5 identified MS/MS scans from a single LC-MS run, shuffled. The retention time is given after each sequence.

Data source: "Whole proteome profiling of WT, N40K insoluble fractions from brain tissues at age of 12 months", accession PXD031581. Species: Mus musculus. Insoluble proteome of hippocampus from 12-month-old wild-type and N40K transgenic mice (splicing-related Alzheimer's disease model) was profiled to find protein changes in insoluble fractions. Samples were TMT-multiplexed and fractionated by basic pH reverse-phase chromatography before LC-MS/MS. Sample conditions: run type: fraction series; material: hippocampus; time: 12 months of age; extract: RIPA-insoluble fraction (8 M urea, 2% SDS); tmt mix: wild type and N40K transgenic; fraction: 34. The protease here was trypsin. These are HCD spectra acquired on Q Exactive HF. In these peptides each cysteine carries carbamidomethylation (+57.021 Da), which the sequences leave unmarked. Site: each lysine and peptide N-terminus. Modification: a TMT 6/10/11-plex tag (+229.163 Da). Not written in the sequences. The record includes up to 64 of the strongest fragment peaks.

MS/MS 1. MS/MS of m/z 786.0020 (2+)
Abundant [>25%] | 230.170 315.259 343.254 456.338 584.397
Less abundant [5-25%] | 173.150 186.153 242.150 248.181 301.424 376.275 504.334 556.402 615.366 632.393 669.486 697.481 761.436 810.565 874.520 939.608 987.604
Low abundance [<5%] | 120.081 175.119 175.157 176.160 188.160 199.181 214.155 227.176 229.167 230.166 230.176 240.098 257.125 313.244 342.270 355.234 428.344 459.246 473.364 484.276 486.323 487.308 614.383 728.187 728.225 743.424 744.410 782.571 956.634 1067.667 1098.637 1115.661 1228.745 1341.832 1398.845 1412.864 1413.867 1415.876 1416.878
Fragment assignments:
mz,ion
376.275,y1
504.334,y2
632.393,y3
761.436,y4
874.520,y5
987.604,y6
1115.661,y7
1228.745,y8
343.254,b1
456.338,b2
584.397,b3
697.481,b4
810.565,b5
939.608,b6
1067.667,b7
486.323,y2-H2O
487.308,y2-NH3
614.383,y3-H2O
615.366,y3-NH3
743.424,y4-H2O
744.410,y4-NH3
1098.637,y7-NH3
315.259,a1
428.344,a2
556.402,a3
669.486,a4
782.571,a5
199.181,int LI-CO
214.155,int LQ-CO
227.176,int LI
242.150,int LQ
257.125,int QQ
355.234,int LQL
484.276,int QLIE
230.170,cleaved tag
Proposed sequence: LLQLIEQQK
Match probability: 0.99
Competing matches: -
tR = 91.4 min

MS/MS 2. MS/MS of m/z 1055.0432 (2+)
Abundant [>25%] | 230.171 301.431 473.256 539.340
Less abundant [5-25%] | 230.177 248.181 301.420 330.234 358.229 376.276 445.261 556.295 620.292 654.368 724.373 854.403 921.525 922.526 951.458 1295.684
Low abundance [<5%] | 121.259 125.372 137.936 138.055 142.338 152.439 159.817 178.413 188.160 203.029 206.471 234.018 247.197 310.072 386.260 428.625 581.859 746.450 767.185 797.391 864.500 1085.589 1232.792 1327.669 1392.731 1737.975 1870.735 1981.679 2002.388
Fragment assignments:
mz,ion
376.276,y1
539.340,y2
654.368,y3
864.500,y5
921.525,y6
1295.684,y10
1392.731,y11
358.229,b1
473.256,b2
620.292,b3
556.295,b3-CH4SO
330.234,a1
445.261,a2
230.171,cleaved tag
Proposed sequence: QDM[Oxidation]PPPGGYGPIDYK
Match probability: 0.99
Competing matches: -
tR = 49.5 min

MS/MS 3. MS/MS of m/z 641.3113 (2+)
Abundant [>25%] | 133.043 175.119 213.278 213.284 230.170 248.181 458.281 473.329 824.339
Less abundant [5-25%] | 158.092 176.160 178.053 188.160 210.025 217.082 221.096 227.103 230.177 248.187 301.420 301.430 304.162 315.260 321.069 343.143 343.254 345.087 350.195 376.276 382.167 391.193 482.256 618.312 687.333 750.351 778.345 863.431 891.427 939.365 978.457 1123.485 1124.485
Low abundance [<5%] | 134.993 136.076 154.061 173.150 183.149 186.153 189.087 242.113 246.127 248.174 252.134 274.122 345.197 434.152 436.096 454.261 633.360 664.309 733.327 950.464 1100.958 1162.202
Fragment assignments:
mz,ion
175.119,y1
304.162,y2
391.193,y3
664.309,y5
824.339,y6
939.365,y7
343.254,b1
458.281,b2
618.312,b3
778.345,b4
891.427,b5
978.457,b6
158.092,y1-NH3
315.260,a1
750.351,a4
863.431,a5
950.464,a6
434.152,int CCL
436.096,int DCC
133.043,immonium C(cam)
230.170,cleaved tag
Proposed sequence: LDCCLSER
Match probability: 0.99
Competing matches: -
tR = 32.4 min

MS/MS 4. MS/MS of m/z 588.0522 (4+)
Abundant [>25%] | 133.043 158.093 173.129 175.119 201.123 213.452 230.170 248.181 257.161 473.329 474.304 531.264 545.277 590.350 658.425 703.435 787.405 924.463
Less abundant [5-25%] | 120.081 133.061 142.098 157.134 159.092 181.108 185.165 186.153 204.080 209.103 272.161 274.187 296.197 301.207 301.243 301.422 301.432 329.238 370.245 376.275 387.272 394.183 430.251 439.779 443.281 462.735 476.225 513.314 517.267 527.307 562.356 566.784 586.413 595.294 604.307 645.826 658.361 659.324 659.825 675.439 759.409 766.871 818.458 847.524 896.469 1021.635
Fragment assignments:
mz,ion
175.119,y1
274.187,y2
387.272,y3
474.304,y4
658.425,y6
818.458,y7
301.207,b1
430.251,b2
545.277,b3
658.361,b4
787.405,b5
924.463,b6
462.735,b6 2+
531.264,b7 2+
566.784,b8 2+
595.294,b9 2+
659.324,b10 2+
158.093,y1-NH3
257.161,y2-NH3
370.245,y3-NH3
759.409,a5
896.469,a6
173.129,int LS-CO
181.108,int HA-CO
201.123,int LS
209.103,int HA
272.161,int ALS
394.183,int HAGQ
133.043,immonium C(cam)
230.170,cleaved tag
659.825,b10 2+ M+1
Proposed sequence: AEDIEHHAGQVDCALSLVR
Match probability: 0.99
Competing matches: -
tR = 57.7 min

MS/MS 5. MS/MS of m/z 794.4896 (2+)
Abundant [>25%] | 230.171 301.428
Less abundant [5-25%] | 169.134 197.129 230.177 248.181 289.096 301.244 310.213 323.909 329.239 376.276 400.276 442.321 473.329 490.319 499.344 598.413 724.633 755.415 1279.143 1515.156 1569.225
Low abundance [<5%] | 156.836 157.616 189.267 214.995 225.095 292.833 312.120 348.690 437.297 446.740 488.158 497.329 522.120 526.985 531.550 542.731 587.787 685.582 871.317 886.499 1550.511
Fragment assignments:
mz,ion
376.276,y1
490.319,y2
329.239,b1
442.321,b2
499.344,b3
598.413,b4
886.499,b6
301.244,a1
230.171,cleaved tag
Proposed sequence: VIGVCQLVNK
Match probability: 0.99
Competing matches: -
tR = 72.6 min